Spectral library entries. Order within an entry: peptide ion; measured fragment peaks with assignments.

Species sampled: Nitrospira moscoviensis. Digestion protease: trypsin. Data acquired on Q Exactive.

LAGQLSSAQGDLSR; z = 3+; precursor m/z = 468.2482
101.072 [24] [Imm-Q]
102.056 [8]
104.053 [14]
110.072 [27]
112.087 [11] [Imm-R-NH3]
113.060 [5]
115.087 [8]
116.071 [7]
120.081 [47]
123.081 [5]
127.050 [4]
129.067 [11]
129.103 [100]
130.087 [12]
131.082 [9]
136.076 [97]
141.103 [4]
143.118 [10]
144.081 [5]
145.061 [5]
147.113 [19]
157.134 [26] [a2]
158.093 [10] [y1-NH3]
159.077 [6]
159.092 [6]
169.061 [6]
170.061 [6]
171.114 [6]
171.150 [13]
173.056 [5]
173.092 [45]
175.119 [58] [y1]
183.114 [5]
185.129 [23] [b2]
186.088 [18]
186.124 [8]
197.130 [5]
200.103 [6]
200.139 [6]
201.124 [6]
202.086 [4]
207.113 [5]
209.115 [7]
211.094 [4]
213.125 [5]
213.146 [12]
215.139 [7]
217.137 [8]
219.150 [7]
225.110 [32]
233.165 [6]
239.090 [10]
239.126 [5]
240.136 [6]
242.151 [6] [b3]
245.126 [11] [y2-NH3]
246.155 [4]
247.144 [4]
249.160 [20]
253.105 [13]
255.121 [11]
257.125 [13] [int(AGQ)]
258.146 [8]
259.177 [8]
262.151 [16] [y2]
265.106 [7]
267.120 [12]
267.151 [7]
276.156 [6]
279.121 [8]
281.100 [7]
286.141 [4] [int(GDL)]
292.167 [5]
299.139 [12]
299.171 [5] [int(GQL)]
317.192 [5]
325.188 [6]
329.172 [6] [y6-H2O^2]
342.214 [4] [a4]
370.210 [10] [b4]
375.236 [35] [y3]
389.240 [5]
438.270 [5]
446.238 [4]
490.258 [7] [y4]
542.305 [5]
547.284 [48] [y5]
549.353 [4]
575.276 [5]
597.284 [5]
650.400 [4]
658.320 [16] [y6-NH3]
675.346 [16] [y6]
676.338 [7]
708.352 [10]
711.348 [5]
746.374 [6] [y7]
833.413 [5] [y8]
837.405 [12]
920.441 [4] [y9]
Conf.: 99%